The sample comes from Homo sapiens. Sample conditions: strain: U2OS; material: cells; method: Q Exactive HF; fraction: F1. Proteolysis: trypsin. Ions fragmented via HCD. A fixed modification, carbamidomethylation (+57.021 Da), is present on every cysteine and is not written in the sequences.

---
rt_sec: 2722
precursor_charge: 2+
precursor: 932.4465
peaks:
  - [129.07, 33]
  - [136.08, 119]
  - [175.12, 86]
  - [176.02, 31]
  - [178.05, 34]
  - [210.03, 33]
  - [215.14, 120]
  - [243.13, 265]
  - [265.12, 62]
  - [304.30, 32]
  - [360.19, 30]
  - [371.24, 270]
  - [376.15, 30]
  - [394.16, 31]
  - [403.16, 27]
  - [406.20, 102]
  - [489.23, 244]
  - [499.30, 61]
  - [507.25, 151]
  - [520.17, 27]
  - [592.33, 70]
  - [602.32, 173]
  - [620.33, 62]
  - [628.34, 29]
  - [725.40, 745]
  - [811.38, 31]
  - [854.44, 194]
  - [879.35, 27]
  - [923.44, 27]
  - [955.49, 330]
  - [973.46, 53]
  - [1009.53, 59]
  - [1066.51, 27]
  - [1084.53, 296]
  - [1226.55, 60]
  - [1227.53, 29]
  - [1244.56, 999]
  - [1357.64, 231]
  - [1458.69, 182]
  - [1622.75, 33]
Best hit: LEYTICETEPEQPVR - 99%
Explained intensity: 93%; Backbone bonds with an ion: 12 of 14; Protein: MAX gene-associated protein (MGA, Q8IWI9); Location: 1141-1155; Species: Homo sapiens; Order not fixed by the main ion series: L1-E2, P13-V14
Fragment ions: 175.12 y1+, 371.24 y3+, 499.30 y4+, 628.34 y5+, 725.40 y6+, 854.44 y7+, 955.49 y8+, 1084.53 y9+, 1244.56 y10+, 1357.64 y11+, 1458.69 y12+, 811.38 y13++, 243.13 b2+, 406.20 b3+, 507.25 b4+, 620.33 b5+, 1066.51 y9-H2O+, 1226.55 y10-H2O+, 1227.53 y10-NH3+, 489.23 b4-H2O+, 602.32 b5-H2O+, 215.14 a2+, 592.33 a5+, 923.44 precursor-H2O++, 265.12 internal YT, 376.15 internal EYT-H2O, 394.16 internal EYT, 403.16 internal ICE, 520.17 internal CETE, 136.08 Imm-Y